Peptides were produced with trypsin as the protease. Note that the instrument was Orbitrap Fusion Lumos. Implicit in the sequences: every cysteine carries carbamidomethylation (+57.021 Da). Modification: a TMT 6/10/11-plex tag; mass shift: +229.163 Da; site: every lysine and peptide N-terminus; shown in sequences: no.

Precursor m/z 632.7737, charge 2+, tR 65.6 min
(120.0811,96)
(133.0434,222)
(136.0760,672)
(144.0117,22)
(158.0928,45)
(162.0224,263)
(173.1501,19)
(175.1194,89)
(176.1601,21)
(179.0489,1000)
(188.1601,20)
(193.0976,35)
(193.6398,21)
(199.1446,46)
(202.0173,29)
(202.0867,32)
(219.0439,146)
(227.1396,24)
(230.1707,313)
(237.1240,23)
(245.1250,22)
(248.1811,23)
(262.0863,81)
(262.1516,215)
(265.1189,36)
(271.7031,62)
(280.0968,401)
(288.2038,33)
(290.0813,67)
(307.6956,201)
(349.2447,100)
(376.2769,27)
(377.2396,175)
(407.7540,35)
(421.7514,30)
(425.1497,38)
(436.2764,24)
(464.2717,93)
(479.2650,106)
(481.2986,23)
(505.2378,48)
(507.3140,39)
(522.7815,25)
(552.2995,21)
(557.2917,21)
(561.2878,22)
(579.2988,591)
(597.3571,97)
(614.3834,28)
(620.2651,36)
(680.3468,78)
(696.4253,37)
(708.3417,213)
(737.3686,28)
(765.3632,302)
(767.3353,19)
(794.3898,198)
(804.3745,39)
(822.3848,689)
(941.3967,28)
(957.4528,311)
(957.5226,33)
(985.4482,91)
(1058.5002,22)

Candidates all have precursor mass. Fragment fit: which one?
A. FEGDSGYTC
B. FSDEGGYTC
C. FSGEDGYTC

Answer: B
Matched b and y ions per candidate: 6 for A, 9 for B and 7 for C.

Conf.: 99%
Peak annotations:
imm. F: 120.08
imm. C(cam): 133.04
imm. Y: 136.08
y1: 179.05
cleaved tag: 230.17
int YT-CO: 237.12
y2-H2O: 262.09
int YT: 265.12
y2: 280.10
a1: 349.24
b1: 377.24
y3-H2O: 425.15
a2: 436.28
b2: 464.27
b3-H2O: 561.29
b3: 579.30
a4: 680.35
b4: 708.34
a5: 737.37
b5: 765.36
a6: 794.39
b6-H2O: 804.37
b6: 822.38
a7: 957.45
b7: 985.45